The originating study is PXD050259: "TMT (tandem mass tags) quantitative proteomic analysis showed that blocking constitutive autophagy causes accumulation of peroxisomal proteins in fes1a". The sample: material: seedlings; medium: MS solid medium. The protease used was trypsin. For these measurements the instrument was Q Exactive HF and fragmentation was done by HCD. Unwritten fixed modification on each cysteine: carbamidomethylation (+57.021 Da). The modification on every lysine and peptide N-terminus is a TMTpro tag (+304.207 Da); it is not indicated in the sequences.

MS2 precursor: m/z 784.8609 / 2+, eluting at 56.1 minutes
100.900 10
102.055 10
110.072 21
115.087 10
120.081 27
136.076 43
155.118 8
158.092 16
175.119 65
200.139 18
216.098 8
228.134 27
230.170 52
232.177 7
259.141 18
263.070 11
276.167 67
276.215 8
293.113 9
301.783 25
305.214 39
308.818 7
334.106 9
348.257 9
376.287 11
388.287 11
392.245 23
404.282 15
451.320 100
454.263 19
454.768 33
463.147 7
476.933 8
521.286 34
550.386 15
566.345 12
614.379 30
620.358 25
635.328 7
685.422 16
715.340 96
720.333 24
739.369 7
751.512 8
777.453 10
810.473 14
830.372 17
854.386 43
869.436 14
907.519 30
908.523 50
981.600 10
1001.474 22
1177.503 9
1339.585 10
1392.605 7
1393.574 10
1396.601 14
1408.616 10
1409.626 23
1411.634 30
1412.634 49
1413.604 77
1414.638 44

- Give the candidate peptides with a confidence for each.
  * SSMEDFYETR: 0.90

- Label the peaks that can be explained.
  102.055 imm E, 120.081 imm F, 136.076 imm Y, 158.092 y1-NH3, 175.119 y1, 259.141 y2-NH3, 276.167 y2, 305.214 tag ion, 392.245 b1, 463.147 internal-SMED, 715.340 y5, 739.369 b4, 830.372 y6, 854.386 b5, 1001.474 b6, 1177.503 y9

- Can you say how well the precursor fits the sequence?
  Calculated m/z: 784.8647; error: -4.9 ppm.

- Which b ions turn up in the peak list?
  b1, b4, b5 and b6.